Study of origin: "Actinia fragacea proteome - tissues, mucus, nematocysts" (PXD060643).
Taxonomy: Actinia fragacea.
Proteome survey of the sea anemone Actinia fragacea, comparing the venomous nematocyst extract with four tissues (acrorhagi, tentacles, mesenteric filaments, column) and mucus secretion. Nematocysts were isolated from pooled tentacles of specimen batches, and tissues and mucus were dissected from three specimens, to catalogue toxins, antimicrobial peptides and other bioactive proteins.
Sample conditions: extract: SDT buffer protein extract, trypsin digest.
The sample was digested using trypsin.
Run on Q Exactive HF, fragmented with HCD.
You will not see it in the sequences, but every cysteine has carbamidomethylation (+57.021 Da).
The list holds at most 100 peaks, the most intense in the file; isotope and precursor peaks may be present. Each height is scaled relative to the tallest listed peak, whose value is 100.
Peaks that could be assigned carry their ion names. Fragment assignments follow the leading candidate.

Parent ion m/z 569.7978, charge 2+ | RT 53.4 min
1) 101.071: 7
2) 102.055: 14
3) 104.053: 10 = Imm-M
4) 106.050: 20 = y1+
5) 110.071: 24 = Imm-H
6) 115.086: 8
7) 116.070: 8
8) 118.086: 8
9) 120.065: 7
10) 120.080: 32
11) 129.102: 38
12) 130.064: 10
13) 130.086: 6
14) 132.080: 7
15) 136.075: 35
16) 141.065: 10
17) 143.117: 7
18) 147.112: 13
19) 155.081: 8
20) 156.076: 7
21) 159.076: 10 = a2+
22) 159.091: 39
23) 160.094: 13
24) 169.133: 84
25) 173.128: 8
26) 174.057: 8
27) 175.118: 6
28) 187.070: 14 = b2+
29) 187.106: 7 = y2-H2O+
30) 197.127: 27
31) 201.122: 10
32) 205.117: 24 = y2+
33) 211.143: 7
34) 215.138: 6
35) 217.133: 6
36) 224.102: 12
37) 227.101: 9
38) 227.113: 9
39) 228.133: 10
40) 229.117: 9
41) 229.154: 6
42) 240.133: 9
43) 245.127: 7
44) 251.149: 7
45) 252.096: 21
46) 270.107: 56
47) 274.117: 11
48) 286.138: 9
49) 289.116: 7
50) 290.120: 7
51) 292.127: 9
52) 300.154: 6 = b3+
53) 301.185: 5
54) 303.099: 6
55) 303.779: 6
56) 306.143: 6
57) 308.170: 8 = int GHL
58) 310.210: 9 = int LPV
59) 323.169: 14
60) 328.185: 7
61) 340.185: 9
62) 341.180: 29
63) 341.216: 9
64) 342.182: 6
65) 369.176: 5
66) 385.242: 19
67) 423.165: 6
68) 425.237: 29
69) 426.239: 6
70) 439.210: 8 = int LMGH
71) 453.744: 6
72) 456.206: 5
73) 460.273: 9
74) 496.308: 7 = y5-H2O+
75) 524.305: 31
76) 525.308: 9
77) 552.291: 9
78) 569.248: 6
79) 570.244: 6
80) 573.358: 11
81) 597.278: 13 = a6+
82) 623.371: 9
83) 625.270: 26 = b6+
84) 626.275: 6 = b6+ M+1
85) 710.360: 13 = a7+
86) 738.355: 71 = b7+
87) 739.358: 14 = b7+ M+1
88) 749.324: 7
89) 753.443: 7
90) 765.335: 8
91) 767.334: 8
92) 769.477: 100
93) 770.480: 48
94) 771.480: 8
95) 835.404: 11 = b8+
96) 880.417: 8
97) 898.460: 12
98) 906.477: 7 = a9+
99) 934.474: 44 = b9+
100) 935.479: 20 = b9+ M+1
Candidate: ADLMGHLPVVS
Estimated probability: 99%
Chemical formula: C50H83N13O15S
Calculated monoisotopic mass: 1137.5852 Da
Error: -3.7 ppm
Intensity explained: 25%
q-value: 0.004
Source protein: Aminopeptidase N-like (LOC116293747, A0A6P8HWU7)
Location: 106-116
Precursor neutral mass: 1137.581 Da
Termini: one end was not made by the enzyme